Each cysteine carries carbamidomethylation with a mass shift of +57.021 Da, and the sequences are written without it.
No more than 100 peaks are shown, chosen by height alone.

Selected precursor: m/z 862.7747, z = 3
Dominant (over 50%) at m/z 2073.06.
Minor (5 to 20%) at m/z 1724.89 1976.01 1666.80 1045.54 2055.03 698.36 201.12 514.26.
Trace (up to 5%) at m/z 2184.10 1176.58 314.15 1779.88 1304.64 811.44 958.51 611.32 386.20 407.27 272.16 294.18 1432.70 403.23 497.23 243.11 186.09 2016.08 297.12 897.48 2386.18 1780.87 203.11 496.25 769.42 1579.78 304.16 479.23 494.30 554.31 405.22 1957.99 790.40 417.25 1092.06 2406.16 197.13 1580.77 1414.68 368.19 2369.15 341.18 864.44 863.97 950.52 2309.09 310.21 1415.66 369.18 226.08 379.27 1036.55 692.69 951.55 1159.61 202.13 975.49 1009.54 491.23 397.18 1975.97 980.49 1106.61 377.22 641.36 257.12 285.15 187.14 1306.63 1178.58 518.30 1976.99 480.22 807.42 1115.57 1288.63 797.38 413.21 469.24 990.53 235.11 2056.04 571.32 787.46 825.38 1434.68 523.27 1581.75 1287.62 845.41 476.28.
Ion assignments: y(2) +ER = 304.16, y(3) +I = 417.25, y(4) +H = 554.31, y(6) +SG = 698.36, y(7) +I = 811.44, y(8) +F = 958.51, y(9) +S = 1045.54, y(9)^2+ = 523.27, y(10) +M = 1176.58, y(11) +Q = 1304.64, y(12) +Q = 1432.70, y(13) +F = 1579.78, y(13)^2+ = 790.40, y(14) +S = 1666.80, y(15) +I = 1779.88, y(18) +PPV = 2073.06, y(21) +ANQ = 2386.18, b(2) +TV = 201.12, b(3) +A = 272.16, b(4) +N = 386.20, b(5) +Q = 514.26, b(18) = 1976.01, y(11)-NH3 = 1287.62, y(12)-H2O = 1414.68, y(12)-NH3 = 1415.66, y(14)-NH3^2+ = 825.38, y(18)-H2O = 2055.03, y(19)-NH3 = 2184.10, y(19)-H2O^2+ = 1092.06, b(4)-H2O = 368.19, b(4)-NH3 = 369.18, b(5)-H2O = 496.25, b(5)-NH3 = 497.23, b(10)-NH3 = 990.53, b(18)-H2O = 1957.99, int(AN) = 186.09, int(PV) = 197.13, int(SF) = 235.11, int(NQ) = 243.11, int(QQ) = 257.12, int(PPV) = 294.18, int(PVI) = 310.21, int(ANQ) = 314.15, int(FISG) = 405.22, int(PPVI) = 407.27, int(VANQ) = 413.21, int(SFQQ) = 491.23, int(PPVIS) = 494.30, int(PPVISF) = 641.36, b(2) 13C = 202.13, y(11)-NH3 13C = 1288.63, y(13) 13C = 1580.77, y(15) 13C = 1780.87, y(18)-H2O 13C = 2056.04
Likeliest peptide: TVANQPPVISFQQMSFISGHIER, 0.99
Mods: none
Calculated monoisotopic mass: 2585.3060 Da
Precursor error: -1.5 ppm
Backbone bonds with an ion: 18 of 22
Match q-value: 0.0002
Measured neutral mass: 2585.302 Da
Stretches of unproven order: T1-V2, P6-V8, E22-R23

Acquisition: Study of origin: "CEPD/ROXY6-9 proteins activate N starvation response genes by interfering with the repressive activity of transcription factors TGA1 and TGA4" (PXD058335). The biological source of the sample is Arabidopsis thaliana. Conditions of this sample: strain: Col-0; material: root; treatment: biotin 150 µM, 1 h; extract: streptavidin pull-down of biotinylated proteins. The protein sample was treated with trypsin for digestion. The instrument in this experiment was Q Exactive HF. Processing: isotope clusters collapsed and converted to charge 1; other peaks left as measured.